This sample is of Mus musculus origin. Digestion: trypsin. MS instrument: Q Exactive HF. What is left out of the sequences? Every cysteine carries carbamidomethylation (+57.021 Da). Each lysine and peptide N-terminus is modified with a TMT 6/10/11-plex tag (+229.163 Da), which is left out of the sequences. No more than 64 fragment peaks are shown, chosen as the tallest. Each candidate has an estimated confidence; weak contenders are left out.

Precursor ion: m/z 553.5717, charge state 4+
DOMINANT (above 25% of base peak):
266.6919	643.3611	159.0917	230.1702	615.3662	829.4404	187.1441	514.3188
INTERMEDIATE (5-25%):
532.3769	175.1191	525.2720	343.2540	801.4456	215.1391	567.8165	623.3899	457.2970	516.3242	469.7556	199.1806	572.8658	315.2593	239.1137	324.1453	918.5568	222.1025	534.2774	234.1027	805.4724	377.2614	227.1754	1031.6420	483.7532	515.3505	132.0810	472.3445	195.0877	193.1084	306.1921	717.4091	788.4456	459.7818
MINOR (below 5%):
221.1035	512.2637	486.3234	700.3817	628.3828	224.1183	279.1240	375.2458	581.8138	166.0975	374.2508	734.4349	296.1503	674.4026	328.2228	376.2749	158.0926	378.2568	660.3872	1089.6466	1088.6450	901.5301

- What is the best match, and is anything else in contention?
  INGEWHTIILASDKR (confidence 99%)

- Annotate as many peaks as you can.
  175.1191 = y1, 532.3769 = y2, 266.6919 = y2 2+, 734.4349 = y4, 805.4724 = y5, 918.5568 = y6, 459.7818 = y6 2+, 1031.6420 = y7, 516.3242 = y7 2+, 572.8658 = y8 2+, 623.3899 = y9 2+, 343.2540 = b1, 457.2970 = b2, 514.3188 = b3, 643.3611 = b4, 829.4404 = b5, 483.7532 = b6 2+, 534.2774 = b7 2+, 158.0926 = y1-NH3, 515.3505 = y2-NH3, 717.4091 = y4-NH3, 788.4456 = y5-NH3, 901.5301 = y6-NH3, 525.2720 = b7-H2O 2+, 581.8138 = b8-H2O 2+, 315.2593 = a1, 486.3234 = a3, 615.3662 = a4, 801.4456 = a5, 187.1441 = int(TI-CO), 199.1806 = int(II-CO), 215.1391 = int(TI), 221.1035 = int(HT-H2O), 227.1754 = int(II), 239.1137 = int(HT), 296.1503 = int(WH-CO), 324.1453 = int(WH), 328.2228 = int(TII), 159.0917 = immonium W, 230.1702 = whole tag

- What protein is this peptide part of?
  Major urinary protein 11 (Mup11, P04938), residues 34 to 48; number of other genes with the same peptide: 15.

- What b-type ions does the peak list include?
  b1, b2, b3, b4, b5, b6 and b7.

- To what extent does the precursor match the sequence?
  Computed m/z 553.5717, giving 0.0 ppm error.